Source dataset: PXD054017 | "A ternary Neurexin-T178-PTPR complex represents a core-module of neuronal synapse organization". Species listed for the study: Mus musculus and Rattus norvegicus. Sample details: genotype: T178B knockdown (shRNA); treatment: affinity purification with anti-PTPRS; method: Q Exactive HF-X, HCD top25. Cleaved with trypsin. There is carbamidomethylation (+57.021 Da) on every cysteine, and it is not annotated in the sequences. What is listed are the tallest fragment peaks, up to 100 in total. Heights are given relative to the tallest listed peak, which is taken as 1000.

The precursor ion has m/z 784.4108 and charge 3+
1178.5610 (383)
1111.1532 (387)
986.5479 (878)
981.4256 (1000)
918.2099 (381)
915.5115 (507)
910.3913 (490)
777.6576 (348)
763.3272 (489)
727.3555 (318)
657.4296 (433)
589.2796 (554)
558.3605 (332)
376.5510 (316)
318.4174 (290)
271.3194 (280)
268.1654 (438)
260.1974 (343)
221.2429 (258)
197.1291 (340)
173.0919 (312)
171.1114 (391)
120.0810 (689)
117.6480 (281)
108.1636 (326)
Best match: [+27.9949]-SKDQFEFALTAVAEEVNAILK
Estimated confidence: 35%
Precursor neutral mass: 2350.211 Da
Assigned peaks: [(260.1974, "y2"), (558.3605, "y5"), (657.4296, "y6"), (915.5115, "y8"), (986.5479, "y9"), (763.3272, "b6"), (910.3913, "b7"), (981.4256, "b8"), (589.2796, "b10-H2O++"), (171.1114, "internal-AV"), (173.0919, "internal-TA"), (120.0810, "immonium F")]